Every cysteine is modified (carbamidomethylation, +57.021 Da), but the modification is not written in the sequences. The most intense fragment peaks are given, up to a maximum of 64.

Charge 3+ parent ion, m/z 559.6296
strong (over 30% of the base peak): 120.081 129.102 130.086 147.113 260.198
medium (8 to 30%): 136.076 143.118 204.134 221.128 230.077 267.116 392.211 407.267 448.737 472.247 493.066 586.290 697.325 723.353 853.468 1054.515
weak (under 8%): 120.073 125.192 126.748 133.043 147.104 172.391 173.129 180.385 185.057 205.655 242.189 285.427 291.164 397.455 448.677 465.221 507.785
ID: SLRDNHTFEAVFLK
Estimated confidence: very strong
Alternatives: none
Mods: none
Chemical formula: C76H117N21O22
Mass error: -0.7 ppm
Share of listed intensity explained: 66%
Cleavages seen: 7 of 13
From protein: Probable dual-specificity RNA methyltransferase RlmN (rlmN, A0ABD6QW85)
Residues: 81-94
Taxon: Helicobacter pylori
Precursor neutral mass: 1675.867 Da
Fragment assignments: y1 = 147.113 | y2 = 260.198 | y3 = 407.267 | y3^2+ = 204.134 | y7 = 853.468 | b4 = 472.247 | b5 = 586.290 | b6 = 723.353 | y1-18 = 129.102 | y1-17 = 130.086 | a2 = 173.129 | int DN = 230.077 | Imm-F = 120.081

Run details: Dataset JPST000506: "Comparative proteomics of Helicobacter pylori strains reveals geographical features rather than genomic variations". Sample details: organism: Helicobacter pylori. The protease here was trypsin.